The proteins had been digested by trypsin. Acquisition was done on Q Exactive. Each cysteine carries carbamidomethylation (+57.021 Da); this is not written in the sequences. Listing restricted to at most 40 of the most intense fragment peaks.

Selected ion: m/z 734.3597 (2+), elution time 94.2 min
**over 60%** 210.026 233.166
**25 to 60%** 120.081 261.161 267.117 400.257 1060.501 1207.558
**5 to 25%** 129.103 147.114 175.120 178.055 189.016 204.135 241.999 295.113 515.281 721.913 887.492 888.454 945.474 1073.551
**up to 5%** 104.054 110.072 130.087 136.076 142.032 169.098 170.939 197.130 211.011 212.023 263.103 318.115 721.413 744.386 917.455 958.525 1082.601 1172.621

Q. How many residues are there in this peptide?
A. It has 14 residues.

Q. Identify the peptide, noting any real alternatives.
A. {"FLFDGGSTQDPVGK": "99%"}

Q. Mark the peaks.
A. y1 147.114, y2 204.135, y4 400.257, y5 515.281, y7 744.386, y9 888.454, y10 945.474, y11 1060.501, y12 1207.558, b2 261.161, y1-H2O 129.103, y1-NH3 130.087, a2 233.166, internal-PV 197.130, internal-FD 263.103, imm(F) 120.081

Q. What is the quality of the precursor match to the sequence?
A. Computed m/z 734.3594, giving +0.5 ppm error.